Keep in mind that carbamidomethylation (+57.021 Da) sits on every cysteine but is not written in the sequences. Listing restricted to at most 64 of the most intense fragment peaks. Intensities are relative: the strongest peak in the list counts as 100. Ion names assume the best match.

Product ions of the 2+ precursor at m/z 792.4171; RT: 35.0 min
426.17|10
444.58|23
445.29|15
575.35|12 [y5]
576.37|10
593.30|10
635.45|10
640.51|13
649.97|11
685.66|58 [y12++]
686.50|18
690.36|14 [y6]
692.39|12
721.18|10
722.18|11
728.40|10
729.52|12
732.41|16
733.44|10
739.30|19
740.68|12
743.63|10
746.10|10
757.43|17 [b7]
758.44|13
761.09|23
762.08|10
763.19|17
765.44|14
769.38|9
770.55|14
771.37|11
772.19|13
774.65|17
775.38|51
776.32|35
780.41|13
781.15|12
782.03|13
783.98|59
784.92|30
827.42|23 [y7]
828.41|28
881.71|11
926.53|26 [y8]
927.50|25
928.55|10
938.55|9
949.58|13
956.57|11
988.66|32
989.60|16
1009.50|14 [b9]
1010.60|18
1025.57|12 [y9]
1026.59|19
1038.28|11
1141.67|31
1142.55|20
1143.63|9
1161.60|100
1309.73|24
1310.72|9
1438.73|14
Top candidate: TLSEQVVHDSLVEK (0.90)
PTMs: none
Elemental formula: C68H114N18O25
Monoisotopic mass: 1582.8203 Da
Mass error: -0.4 ppm
Share of listed intensity explained: 15%
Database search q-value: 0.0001
Measured neutral mass: 1582.820 Da
Residues the ladder does not order: T1-L2, S3-Q5, S10-K14

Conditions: Sample from Chlamydomonas reinhardtii. The sample: run type: fraction series; material: whole cells; fraction: 50. Protease: trypsin. MS/MS fragmentation: CID. MS2 resolution: low (0.5 m/z tolerance).